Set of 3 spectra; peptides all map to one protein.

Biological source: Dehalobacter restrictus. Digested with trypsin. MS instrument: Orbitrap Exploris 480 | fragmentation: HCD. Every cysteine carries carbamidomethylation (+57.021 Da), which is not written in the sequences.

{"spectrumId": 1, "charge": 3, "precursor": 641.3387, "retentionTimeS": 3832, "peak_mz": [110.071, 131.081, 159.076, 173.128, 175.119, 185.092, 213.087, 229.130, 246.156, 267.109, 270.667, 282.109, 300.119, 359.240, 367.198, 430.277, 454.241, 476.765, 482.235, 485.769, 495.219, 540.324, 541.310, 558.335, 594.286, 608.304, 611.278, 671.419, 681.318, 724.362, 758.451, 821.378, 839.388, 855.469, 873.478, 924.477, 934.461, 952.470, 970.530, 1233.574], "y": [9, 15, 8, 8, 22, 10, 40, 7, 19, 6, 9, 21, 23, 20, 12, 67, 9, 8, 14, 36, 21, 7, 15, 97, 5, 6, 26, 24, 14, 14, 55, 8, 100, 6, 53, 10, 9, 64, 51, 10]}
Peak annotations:
- 839.388: b8+
- 558.335: y5+
- 430.277: y4+
- 952.470: b9+
- 758.451: y7+
- 873.478: y8+
- 970.530: y9+
- 213.087: int. PD
- 485.769: y9++
- 611.278: b6+
- 671.419: y6+
- 300.119: int. PDS
- 175.119: y1+
- 282.109: int. PDS-H2O
- 495.219: int. HELD
- 359.240: y3+
- 246.156: y2+
- 131.081: a2+
- 541.310: y5-NH3+
- 724.362: b7+
- 482.235: b5+
- 924.477: a9+
- 185.092: int. PD-CO
- 1233.574: b12-H2O+
- 110.071: immonium H
- 454.241: a5+
- 934.461: b9-H2O+
- 476.765: y9-H2O++
- 821.378: b8-H2O+
- 159.076: b2+
- 229.130: y2-NH3+
- 855.469: y8-H2O+
- 267.109: int. HE
Peptide candidates:
1. SASVHELDLPDSLQAIAR (confidence 0.99)

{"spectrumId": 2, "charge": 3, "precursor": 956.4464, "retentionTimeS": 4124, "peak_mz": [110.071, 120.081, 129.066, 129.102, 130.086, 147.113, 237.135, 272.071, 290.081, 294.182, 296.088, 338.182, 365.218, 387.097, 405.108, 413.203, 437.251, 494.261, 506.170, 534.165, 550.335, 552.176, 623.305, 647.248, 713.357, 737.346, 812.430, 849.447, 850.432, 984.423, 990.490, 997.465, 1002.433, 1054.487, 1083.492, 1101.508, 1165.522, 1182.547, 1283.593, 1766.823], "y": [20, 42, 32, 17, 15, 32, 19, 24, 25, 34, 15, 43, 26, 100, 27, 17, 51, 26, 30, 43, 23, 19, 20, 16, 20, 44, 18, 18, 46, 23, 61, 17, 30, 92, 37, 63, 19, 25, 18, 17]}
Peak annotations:
- 387.097: b3-H2O+
- 1054.487: y9+
- 1101.508: b9+
- 990.490: y9-CH4SO+
- 437.251: int. SIHV
- 850.432: y7+
- 737.346: y6+
- 338.182: int. SIH
- 534.165: b4-H2O+
- 120.081: immonium F
- 1083.492: b9-H2O+
- 294.182: y2+
- 147.113: y1+
- 1002.433: b8+
- 405.108: b3+
- 494.261: y4+
- 365.218: y3+
- 290.081: b2+
- 1182.547: y10+
- 272.071: b2-H2O+
- 984.423: b8-H2O+
- 110.071: immonium H
- 623.305: y5+
- 237.135: int. HV
- 1165.522: y10-NH3+
- 552.176: b4+
- 1283.593: y11+
- 997.465: y8+
- 413.203: int. PLSD
- 129.102: y1-H2O+
- 1766.823: y16+
- 647.248: b5-H2O+
- 130.086: y1-NH3+
Peptide candidates:
1. ECDFISIHVPLSDATQGM[+15.9949]LNEEAFK (confidence 0.99)

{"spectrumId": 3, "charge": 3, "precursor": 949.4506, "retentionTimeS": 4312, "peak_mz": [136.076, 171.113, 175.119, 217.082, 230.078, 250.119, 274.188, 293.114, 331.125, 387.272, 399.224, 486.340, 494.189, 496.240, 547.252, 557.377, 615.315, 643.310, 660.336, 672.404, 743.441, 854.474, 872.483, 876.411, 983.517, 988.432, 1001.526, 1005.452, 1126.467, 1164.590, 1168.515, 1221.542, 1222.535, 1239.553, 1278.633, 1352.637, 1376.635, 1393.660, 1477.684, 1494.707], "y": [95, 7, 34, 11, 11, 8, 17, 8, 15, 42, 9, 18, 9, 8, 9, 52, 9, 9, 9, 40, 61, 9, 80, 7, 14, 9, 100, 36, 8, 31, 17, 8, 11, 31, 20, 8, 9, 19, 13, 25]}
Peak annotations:
- 1001.526: y9+
- 136.076: immonium Y
- 872.483: y8+
- 743.441: y7+
- 557.377: y5+
- 387.272: y3+
- 672.404: y6+
- 1005.452: b9+
- 175.119: y1+
- 1164.590: y10+
- 1239.553: b11+
- 1494.707: y13+
- 1278.633: y11+
- 1393.660: y12+
- 486.340: y4+
- 1168.515: b10+
- 274.188: y2+
- 331.125: int. TDN
- 983.517: y9-H2O+
- 1477.684: y13-NH3+
- 217.082: int. SE
- 1222.535: b11-NH3+
- 230.078: int. DN
- 1376.635: y12-NH3+
- 399.224: b4+
- 643.310: b6-NH3+
- 988.432: b9-NH3+
- 494.189: int. TDNY
- 660.336: b6+
- 854.474: y8-H2O+
- 293.114: int. EY
- 1221.542: b11-H2O+
- 1352.637: b12+
- 496.240: b5-NH3+
- 171.113: b2+
- 876.411: b8+
Peptide candidates:
1. IGLDNFSEEYAITDNYEEADAVLVR (confidence 0.99)

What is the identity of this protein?
D-3-phosphoglycerate dehydrogenase (GQ588_01340, A0A857DFJ4).

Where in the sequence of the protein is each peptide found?
IGLDNFSEEYAITDNYEEADAVLVR (13-37), SASVHELDLPDSLQAIAR (38-55), ECDFISIHVPLSDATQGMLNEEAFK (192-216).

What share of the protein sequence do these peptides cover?
Coverage 18% (68/387 residues).